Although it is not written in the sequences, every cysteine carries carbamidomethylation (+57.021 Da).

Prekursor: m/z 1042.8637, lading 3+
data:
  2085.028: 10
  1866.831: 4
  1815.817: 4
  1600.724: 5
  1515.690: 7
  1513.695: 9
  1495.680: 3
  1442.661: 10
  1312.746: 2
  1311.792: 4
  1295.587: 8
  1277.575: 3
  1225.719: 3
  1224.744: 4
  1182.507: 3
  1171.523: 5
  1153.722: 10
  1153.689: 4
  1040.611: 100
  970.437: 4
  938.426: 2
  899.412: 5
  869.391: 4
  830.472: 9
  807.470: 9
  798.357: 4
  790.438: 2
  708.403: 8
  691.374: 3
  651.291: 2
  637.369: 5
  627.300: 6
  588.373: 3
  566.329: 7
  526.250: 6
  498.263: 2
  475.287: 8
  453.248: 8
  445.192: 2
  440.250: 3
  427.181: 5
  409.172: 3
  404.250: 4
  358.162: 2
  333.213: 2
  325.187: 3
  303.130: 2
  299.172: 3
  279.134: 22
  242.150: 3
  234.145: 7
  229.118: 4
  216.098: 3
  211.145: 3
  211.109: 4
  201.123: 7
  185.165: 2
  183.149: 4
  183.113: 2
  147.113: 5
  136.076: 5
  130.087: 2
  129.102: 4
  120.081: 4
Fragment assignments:
147.113,y_1 +K
234.145,y_2 +S
333.213,y_3 +V
404.250,y_4 +A
475.287,y_5 +A
588.373,y_6 +I
830.472,y_8 +NQ
1040.611,y_10 +PI
1153.689,y_11 +L
1224.744,y_12 +A
229.118,b_2 +EV
358.162,b_3 +E
445.192,b_4 +S
1182.507,b_10
1295.587,b_11 +I
1442.661,b_12 +F
1513.695,b_13 +A
1600.724,b_14 +S
1815.817,b_16 +NT
129.102,y_1-18
130.087,y_1-17
211.109,b_2-18
427.181,b_4-18
526.250,b_5-18
627.300,b_6-18
1277.575,b_11-18
1495.680,b_13-18
899.412,b_16-18(2+)
201.123,a_2
183.149,internal-LP-28
211.145,internal-LP
216.098,internal-NT
242.150,internal-QI
303.130,internal-SNT
325.187,internal-PIN
453.248,internal-PINQ
566.329,internal-PINQI
637.369,internal-PINQIA
651.291,internal-PE(me)HCI
798.357,internal-PE(me)HCIF
120.081,imm F
Likeliest peptide: EVESVTPE(me)HCIFASNTSALPINQIAAVSK (strong, 85%); another sequence or form (very weak, 15%)
Elemental formula: C136H220N36O46S | Precursor mass error: -0.3 ppm | Explained intensity: 70% | Cleavages seen: 19 of 28 | Protein match: Trifunctional enzyme subunit alpha, mitochondrial (Hadha, Q8BMS1) | Species: Mus musculus | Residues whose order the peaks leave open: E1-V2, V5-C10, N15-T16, P20-I21, N22-Q23

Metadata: Sample origin: Mus musculus. Conditions of this sample: material: testis; genotype: wild type; treatment: anti-DNALI1 immunoprecipitation; extract: anti-DNALI1 immunoprecipitate; method: Orbitrap Fusion HCD DDA. Digested with trypsin. Processing: isotope clusters collapsed and converted to charge 1; other peaks left as measured.